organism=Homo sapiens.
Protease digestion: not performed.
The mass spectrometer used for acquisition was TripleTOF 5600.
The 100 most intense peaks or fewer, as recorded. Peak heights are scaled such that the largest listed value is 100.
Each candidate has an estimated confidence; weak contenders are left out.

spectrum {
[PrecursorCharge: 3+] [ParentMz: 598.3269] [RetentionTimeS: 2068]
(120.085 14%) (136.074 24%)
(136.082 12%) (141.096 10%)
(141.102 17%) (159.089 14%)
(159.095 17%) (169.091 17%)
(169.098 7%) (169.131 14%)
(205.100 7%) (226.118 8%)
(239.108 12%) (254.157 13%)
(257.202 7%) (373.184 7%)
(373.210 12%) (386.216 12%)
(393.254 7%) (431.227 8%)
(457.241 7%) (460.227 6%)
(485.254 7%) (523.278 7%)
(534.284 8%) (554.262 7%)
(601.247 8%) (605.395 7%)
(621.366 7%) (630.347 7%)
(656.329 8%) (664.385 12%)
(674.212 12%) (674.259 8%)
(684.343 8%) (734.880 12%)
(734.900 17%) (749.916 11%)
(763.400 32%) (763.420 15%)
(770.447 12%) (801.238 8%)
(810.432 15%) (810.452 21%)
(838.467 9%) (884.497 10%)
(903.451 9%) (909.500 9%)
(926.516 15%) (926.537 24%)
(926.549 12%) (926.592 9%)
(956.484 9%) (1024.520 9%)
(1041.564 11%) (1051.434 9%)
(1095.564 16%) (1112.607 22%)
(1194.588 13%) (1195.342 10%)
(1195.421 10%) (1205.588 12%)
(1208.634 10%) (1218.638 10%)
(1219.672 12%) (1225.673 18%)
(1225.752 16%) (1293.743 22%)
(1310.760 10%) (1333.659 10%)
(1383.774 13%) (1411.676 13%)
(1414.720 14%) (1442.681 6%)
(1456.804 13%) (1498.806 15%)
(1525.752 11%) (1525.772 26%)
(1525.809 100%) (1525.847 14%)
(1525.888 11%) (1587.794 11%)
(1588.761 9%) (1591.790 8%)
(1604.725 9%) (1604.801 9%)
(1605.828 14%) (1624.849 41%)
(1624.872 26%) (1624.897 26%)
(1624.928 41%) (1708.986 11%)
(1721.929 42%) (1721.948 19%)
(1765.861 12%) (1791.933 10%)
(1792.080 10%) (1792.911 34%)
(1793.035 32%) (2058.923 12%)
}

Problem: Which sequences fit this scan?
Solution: APVGGWLADVYLGRYR (99%)

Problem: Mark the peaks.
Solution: imm. Y (136.074), a(2) (141.102), imm. W (159.089), b(2) (169.098), y(4)-NH3 (534.284), y(5) (664.385), y(12)^2+ (734.880), y(13)^2+ (763.400), y(6)-NH3 (810.432), y(7)-NH3 (909.500), y(7) (926.516), y(8)-NH3 (1024.520), y(8) (1041.564), y(9)-NH3 (1095.564), y(9) (1112.607), y(10)-NH3 (1208.634), y(10) (1225.673), y(13) (1525.809), y(14) (1624.849), y(15) (1721.929)

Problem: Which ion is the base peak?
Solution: At m/z 1525.809: y(13), corresponding to the last 13 residues (GGWLADVYLGRYR), charge 1+.